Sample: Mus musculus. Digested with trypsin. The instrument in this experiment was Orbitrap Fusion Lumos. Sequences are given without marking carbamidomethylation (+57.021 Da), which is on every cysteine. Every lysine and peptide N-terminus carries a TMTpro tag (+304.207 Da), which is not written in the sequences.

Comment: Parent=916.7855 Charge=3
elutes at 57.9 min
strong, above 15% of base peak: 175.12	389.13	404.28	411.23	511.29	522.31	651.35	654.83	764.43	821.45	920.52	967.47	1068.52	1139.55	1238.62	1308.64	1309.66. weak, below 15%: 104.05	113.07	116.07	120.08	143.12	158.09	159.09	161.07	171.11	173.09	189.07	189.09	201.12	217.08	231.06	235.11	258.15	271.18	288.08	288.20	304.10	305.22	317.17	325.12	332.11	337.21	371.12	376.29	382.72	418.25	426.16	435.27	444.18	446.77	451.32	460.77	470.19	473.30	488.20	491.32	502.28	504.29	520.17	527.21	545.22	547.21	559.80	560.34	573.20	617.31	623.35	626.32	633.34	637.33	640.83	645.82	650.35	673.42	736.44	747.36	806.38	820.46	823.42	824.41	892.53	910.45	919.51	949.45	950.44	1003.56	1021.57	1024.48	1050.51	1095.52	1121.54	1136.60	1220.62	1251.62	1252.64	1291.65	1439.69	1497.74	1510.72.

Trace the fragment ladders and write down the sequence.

Precursor (3+) at m/z 916.7855: neutral mass 2747.335 Da.

y-ion series, C-terminus onward, starting at 19.018 (water plus a proton):
y1 175.12: +156.10 = R
y2 288.20: +113.08 = L/I
y3 435.27: +147.07 = F
y4 522.31: +87.04 = S
y5 637.33: +115.02 = D
y6 823.42: +186.09 = W
y7 910.45: +87.03 = S
y8 967.47: +57.02 = G
y9 1068.52: +101.05 = T
y10 1139.55: +71.03 = A
y11 1238.62: +99.07 = V
y12 1309.66: +71.04 = A
Step from the final y ion to the whole peptide (MH+): 1438.68 = residues left unassigned

b fragments, read from the N-terminus, starting with one proton (1.007):
b1 404.28: +403.27 = V with the terminal +304.21
b2 491.32: +87.04 = S
b3 651.35: +160.03 = C(+57.02)
b4 764.43: +113.08 = L/I
b5 821.45: +57.02 = G
b6 920.52: +99.07 = V
b7 1021.57: +101.05 = T
b8 1136.60: +115.03 = D
b9 1251.62: +115.02 = D
b10 1308.64: +57.02 = G
b11 1439.69: +131.05 = M
b12 1510.72: +71.03 = A

VSCLGVTDDGMAVATGSWDSFLR, calculated mass 2747.322 Da, is the peptide that was matched. These steps cannot tell L from I.

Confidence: very high, 99%
Peak labels:
| m/z | ion |
|---|---|
| 821.45 | b5 |
| 920.52 | b6 |
| 1139.55 | y10 |
| 522.31 | y4 |
| 651.35 | b3 |
| 764.43 | b4 |
| 967.47 | y8 |
| 1068.52 | y9 |
| 1309.66 | y12 |
| 175.12 | y1 |
| 404.28 | b1 |
| 1238.62 | y11 |
| 389.13 | internal-TDDG |
| 1308.64 | b10 |
| 104.05 | imm(M) |
| 910.45 | y7 |
| 892.53 | a6 |
| 823.42 | y6 |
| 332.11 | internal-TDD |
| 637.33 | y5 |
| 736.44 | a4 |
| 217.08 | internal-TD |
| 288.08 | internal-DDG |
| 491.32 | b2 |
| 1121.54 | y10-H2O |
| 1021.57 | b7 |
| 143.12 | internal-LG-CO |
| 159.09 | imm(W) |
| 623.35 | a3 |
| 171.11 | internal-LG |
| 1136.60 | b8 |
| 633.34 | b3-H2O |
| 376.29 | a1 |
| 271.18 | y2-NH3 |
| 1251.62 | b9 |
| 120.08 | imm(F) |
| 288.20 | y2 |
| 201.12 | internal-VT |
| 258.15 | internal-GVT |
| 435.27 | y3 |
| 231.06 | internal-DD |
| 305.22 | intact tag |
| 1291.65 | y12-H2O |
| 235.11 | internal-SF |
| 1439.69 | b11 |
| 158.09 | y1-NH3 |
| 173.09 | internal-AT |
| 1003.56 | b7-H2O |
| 504.29 | y4-H2O |
| 304.10 | internal-DGM |
| 189.07 | internal-GM |
| 418.25 | y3-NH3 |
| 950.44 | y8-NH3 |
| 189.09 | internal-TD-CO |
| 1510.72 | b12 |
| 806.38 | y6-NH3 |
| 949.45 | y8-H2O |
| 161.07 | internal-GM-CO |
| 473.30 | b2-H2O |